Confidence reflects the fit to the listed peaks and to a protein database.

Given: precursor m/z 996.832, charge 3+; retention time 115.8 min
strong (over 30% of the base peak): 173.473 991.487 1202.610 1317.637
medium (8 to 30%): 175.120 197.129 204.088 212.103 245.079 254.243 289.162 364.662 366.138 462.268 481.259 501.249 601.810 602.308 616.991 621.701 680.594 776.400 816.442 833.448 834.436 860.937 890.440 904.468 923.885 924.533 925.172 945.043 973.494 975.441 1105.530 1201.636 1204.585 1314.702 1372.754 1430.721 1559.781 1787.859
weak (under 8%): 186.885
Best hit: RLDDYLNTPLLDEIDPNSAEELTVSR
Match confidence: 0.99
Modified residues: none; Calculated monoisotopic mass: 2987.4724 Da; Share of listed intensity explained: 54%; Bonds covered: 14 of 25; Source protein: Chloride intracellular channel protein (CLIC2, A0A8W4FPB8); Position in protein: 173-198; Precursor neutral mass: 2987.474 Da; Order taken from the database: R1-L6, P9-L10, N17-S18, E20-L22, T23-S25
Fragment assignments: {"175.12": "y1", "212.10": "int(PN)", "245.08": "int(DE)", "462.27": "y4", "601.81": "y11^2", "776.40": "b6", "833.45": "y7", "890.44": "b7", "904.47": "y8", "973.49": "y9-H2O", "991.49": "b8", "1105.53": "y10", "1201.64": "b10", "1202.61": "y11", "1314.70": "b11", "1317.64": "y12", "1430.72": "y13", "1559.78": "y14", "1787.86": "y16"}

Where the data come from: Species: Sus scrofa. Sample conditions: material: vocal fold; treatment: decellularized. Cleaved with trypsin. Source instrument: Orbitrap Fusion.